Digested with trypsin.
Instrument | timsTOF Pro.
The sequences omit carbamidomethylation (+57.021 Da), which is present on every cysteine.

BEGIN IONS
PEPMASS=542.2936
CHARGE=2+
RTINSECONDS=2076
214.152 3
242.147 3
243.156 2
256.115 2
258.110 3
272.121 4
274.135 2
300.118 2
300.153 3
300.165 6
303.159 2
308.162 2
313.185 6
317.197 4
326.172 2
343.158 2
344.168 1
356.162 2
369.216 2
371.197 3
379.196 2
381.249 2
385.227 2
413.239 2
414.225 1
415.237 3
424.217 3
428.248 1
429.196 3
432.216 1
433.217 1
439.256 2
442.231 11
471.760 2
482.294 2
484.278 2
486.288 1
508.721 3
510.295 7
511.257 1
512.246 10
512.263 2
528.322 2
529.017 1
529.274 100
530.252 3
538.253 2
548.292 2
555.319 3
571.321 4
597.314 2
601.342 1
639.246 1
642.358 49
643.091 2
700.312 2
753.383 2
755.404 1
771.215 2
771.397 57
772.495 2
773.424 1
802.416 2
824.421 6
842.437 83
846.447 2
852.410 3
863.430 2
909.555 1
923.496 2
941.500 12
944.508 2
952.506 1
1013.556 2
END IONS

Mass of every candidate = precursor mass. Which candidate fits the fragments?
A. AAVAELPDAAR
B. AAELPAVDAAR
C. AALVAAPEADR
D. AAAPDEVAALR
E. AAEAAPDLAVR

AAVAELPDAAR, option A.

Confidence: secure
Ion assignments:
214.152 → a3
242.147 → b3
258.110 → int. DAA
300.153 → int. VAE
300.165 → y3-NH3
313.185 → b4
317.197 → y3
326.172 → int. LPD
413.239 → int. VAEL
424.217 → b5-H2O
432.216 → y4
442.231 → b5
511.257 → y5-H2O
512.246 → y5-NH3
529.274 → y5
555.319 → b6
642.358 → y6
753.383 → y7-H2O
771.397 → y7
824.421 → y8-H2O
842.437 → y8
923.496 → y9-H2O
941.500 → y9